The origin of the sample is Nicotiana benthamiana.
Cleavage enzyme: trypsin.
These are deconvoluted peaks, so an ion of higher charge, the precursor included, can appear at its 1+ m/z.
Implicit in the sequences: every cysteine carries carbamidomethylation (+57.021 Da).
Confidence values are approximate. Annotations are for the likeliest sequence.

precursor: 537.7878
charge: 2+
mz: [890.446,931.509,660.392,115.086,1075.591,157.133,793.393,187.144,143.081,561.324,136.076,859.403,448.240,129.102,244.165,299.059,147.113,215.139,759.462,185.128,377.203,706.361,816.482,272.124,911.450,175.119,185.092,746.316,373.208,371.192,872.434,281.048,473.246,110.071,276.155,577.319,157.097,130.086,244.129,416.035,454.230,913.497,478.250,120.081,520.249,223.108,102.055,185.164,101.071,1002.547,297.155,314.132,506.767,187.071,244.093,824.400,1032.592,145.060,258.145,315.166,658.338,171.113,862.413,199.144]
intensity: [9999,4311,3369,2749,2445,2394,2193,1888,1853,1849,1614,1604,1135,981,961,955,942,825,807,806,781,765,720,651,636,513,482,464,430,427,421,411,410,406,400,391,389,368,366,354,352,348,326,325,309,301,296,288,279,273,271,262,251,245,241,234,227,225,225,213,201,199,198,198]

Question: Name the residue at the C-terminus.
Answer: Lysine (K)

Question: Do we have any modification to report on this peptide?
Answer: Negative.

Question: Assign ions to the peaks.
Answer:
imm. E: 102.06
y1-H2O: 129.10
y1-NH3: 130.09
y1: 147.11
a2: 157.13
b2: 185.13
y2-H2O: 258.15
y2: 276.16
PSE internal: 314.13
y3: 377.20
y4: 478.25
y5: 577.32
y6: 706.36
y7: 793.39
y8-H2O: 872.43
y8: 890.45

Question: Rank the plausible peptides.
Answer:
1) ALPSEVTTEK	0.99

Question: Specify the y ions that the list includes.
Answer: y1, y2, y3, y4, y5, y6, y7 and y8.